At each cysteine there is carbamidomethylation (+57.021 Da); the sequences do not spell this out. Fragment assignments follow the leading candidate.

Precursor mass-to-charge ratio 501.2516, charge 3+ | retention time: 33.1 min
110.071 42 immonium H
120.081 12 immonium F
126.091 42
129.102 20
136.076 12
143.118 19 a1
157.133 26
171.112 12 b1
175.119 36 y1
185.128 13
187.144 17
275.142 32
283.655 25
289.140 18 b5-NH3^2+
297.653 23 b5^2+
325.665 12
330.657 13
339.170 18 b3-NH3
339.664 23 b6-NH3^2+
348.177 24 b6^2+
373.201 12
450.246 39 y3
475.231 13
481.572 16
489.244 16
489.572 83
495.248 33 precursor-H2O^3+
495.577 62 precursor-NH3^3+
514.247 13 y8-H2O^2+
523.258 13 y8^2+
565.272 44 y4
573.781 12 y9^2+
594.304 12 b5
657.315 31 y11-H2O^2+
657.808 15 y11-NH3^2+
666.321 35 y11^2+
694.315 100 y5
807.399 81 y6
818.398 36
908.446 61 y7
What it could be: {"[Acetyl]-KGQTHTLEDFQR": 0.99}
Molecular formula: C64H100N20O22
Theoretical neutral mass: 1500.7321 Da
Precursor mass error: +0.6 ppm
Intensity explained: 67%
Bond coverage: 9 of 11
Protein match: 3-hydroxyacyl-CoA dehydrogenase type-2 (HSD17B10, Q99714)
Organism: Homo sapiens
Order not fixed by the main ion series: G2-Q3, F10-Q11

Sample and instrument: The sample material stems from Homo sapiens. Proteolytic enzyme: trypsin. Ions fragmented via HCD.